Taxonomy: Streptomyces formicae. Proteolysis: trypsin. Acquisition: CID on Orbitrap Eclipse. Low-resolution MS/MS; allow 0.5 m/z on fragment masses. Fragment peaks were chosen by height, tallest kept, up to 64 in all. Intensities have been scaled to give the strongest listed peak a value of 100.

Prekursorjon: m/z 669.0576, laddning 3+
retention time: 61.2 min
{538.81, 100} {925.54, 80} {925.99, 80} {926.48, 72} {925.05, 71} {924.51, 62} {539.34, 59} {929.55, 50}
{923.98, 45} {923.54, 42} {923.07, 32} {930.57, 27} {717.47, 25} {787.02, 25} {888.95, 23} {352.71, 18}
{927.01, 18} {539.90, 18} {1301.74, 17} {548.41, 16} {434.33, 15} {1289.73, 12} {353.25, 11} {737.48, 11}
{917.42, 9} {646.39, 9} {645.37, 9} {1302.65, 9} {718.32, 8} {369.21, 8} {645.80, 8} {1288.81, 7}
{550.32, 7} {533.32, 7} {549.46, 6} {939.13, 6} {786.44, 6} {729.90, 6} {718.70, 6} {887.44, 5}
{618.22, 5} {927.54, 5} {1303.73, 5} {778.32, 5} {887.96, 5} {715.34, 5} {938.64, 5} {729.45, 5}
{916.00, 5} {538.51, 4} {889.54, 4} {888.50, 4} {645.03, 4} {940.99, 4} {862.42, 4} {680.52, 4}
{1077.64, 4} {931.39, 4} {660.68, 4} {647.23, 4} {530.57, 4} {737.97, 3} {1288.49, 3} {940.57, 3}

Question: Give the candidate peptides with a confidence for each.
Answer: (+304.21)-EVLAPDGSLDRPK(+304.21) - 99%

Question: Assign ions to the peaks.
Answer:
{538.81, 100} [y(7)²⁺] {925.54, 80} [unassigned] {925.99, 80} [unassigned] {926.48, 72} [unassigned] {925.05, 71} [unassigned] {924.51, 62} [unassigned] {539.34, 59} [unassigned] {929.55, 50} [b(6)]
{923.98, 45} [unassigned] {923.54, 42} [unassigned] {923.07, 32} [unassigned] {930.57, 27} [b(6) iso1] {717.47, 25} [b(4)] {787.02, 25} [unassigned] {888.95, 23} [unassigned] {352.71, 18} [y(3)²⁺]
{927.01, 18} [unassigned] {539.90, 18} [unassigned] {1301.74, 17} [b(10)] {548.41, 16} [y(2)] {434.33, 15} [b(1)] {1289.73, 12} [unassigned] {353.25, 11} [unassigned] {737.48, 11} [unassigned]
{917.42, 9} [unassigned] {646.39, 9} [b(3)] {645.37, 9} [unassigned] {1302.65, 9} [b(10) iso1] {718.32, 8} [b(4) iso1] {369.21, 8} [unassigned] {645.80, 8} [unassigned] {1288.81, 7} [y(9)]
{550.32, 7} [unassigned] {533.32, 7} [b(2)] {549.46, 6} [y(2) iso1] {939.13, 6} [unassigned] {786.44, 6} [unassigned] {729.90, 6} [unassigned] {718.70, 6} [unassigned] {887.44, 5} [unassigned]
{618.22, 5} [unassigned] {927.54, 5} [unassigned] {1303.73, 5} [unassigned] {778.32, 5} [unassigned] {887.96, 5} [unassigned] {715.34, 5} [unassigned] {938.64, 5} [unassigned] {729.45, 5} [b(11)²⁺]
{916.00, 5} [unassigned] {538.51, 4} [unassigned] {889.54, 4} [unassigned] {888.50, 4} [unassigned] {645.03, 4} [y(9)²⁺] {940.99, 4} [unassigned] {862.42, 4} [unassigned] {680.52, 4} [y(10)²⁺]
{1077.64, 4} [unassigned] {931.39, 4} [unassigned] {660.68, 4} [unassigned] {647.23, 4} [b(3) iso1] {530.57, 4} [unassigned] {737.97, 3} [unassigned] {1288.49, 3} [unassigned] {940.57, 3} [unassigned]